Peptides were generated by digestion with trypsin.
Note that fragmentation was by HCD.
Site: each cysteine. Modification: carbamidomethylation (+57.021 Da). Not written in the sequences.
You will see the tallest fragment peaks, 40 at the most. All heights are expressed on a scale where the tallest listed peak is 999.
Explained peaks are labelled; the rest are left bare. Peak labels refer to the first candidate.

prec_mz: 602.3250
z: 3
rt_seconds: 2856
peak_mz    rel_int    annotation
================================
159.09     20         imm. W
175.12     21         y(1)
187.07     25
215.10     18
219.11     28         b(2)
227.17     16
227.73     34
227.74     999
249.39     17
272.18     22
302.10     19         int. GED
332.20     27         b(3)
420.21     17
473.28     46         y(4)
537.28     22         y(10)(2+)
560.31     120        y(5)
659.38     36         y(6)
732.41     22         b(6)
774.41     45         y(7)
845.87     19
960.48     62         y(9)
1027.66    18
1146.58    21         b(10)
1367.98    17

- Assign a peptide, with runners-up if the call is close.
  1) FALITWIGEDVSGLQR, firm

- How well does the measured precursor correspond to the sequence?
  The expected m/z is 602.3246, making the error +0.7 ppm.

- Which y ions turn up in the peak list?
  y1, y4, y5, y6, y7, y9 and y10.

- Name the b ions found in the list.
  b2, b3, b6 and b10.